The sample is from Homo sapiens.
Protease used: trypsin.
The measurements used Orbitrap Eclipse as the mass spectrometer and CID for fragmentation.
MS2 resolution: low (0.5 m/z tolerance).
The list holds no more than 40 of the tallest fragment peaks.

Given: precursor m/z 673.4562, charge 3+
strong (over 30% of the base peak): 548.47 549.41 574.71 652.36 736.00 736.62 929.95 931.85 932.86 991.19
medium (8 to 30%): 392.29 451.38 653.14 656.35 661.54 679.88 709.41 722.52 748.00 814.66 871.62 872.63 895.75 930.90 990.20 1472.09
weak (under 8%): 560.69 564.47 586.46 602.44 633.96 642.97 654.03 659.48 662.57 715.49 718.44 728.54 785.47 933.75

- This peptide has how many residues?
  It has 10 residues.

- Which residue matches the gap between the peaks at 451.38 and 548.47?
  The step is 97.09; proline (P) has residue mass 97.05 and matches it.

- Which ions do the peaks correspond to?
  451.38 → y1
548.47 → y2
661.54 → y3
871.62 → y5
652.36 → y6 2+
709.41 → y7 2+
392.29 → b1
602.44 → b3
715.49 → b4
574.71 → b5 2+
679.88 → b7 2+
736.00 → b8 2+
549.41 → y2 M+1

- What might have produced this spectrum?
  [TMTpro]-SPIIK[TMTpro]PLIPK[TMTpro] (99%)

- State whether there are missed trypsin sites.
  Missed sites: 0.

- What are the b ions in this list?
  b1, b3, b4, b5, b7 and b8.

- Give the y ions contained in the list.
  y1, y2, y3, y5, y6 and y7.

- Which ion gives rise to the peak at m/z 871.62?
  m/z 871.62 = y5; the last 5 residues (PLIPK), charge 1+.